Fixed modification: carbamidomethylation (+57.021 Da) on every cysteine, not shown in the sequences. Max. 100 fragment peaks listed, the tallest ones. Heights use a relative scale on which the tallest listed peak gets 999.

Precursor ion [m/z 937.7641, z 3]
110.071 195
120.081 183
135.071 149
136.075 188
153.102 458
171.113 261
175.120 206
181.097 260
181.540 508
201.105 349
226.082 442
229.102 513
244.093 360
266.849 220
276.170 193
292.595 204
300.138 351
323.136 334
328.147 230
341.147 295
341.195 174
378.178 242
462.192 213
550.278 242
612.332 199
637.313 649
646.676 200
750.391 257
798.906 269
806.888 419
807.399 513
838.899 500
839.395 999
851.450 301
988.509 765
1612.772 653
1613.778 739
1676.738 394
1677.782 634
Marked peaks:
y1 175.120
y4 550.278
y5 637.313
y6 750.391
y7 851.450
y8 988.509
y14^2 838.899
b2 244.093
b3 341.147
b2-18 226.082
b3-18 323.136
internal-PMA 300.138
imm. H 110.071
imm. F 120.081
imm. Y 136.075
y14^2 isotope 839.395
Peptide call: ENPMANYTTIPTEVM(ox)DHTISPFMR
Certainty: 90%
Other candidates: none
PTMs: oxidation on M15
Theoretical neutral mass: 2810.2714 Da
Precursor error: -0.3 ppm
Cleavages seen: 9 of 23
Protein match: Sulfotransferase (Sult1a1, E9QNL5)
Residues: 237-260

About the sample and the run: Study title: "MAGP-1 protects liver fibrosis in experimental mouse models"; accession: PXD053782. Taxon: Mus musculus. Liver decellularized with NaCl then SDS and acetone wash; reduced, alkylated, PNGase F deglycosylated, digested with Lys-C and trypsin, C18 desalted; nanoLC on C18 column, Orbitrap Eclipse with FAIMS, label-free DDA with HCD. Recorded for this sample: material: liver extracellular matrix scaffold; genotype: wild type (Mfap2+/+ littermate); treatment: carbon tetrachloride (CCl4) injection; time: 8 weeks of CCl4; extract: decellularized insoluble matrix, in-solution digest. The proteins underwent trypsin digestion. Fragmentation method: HCD.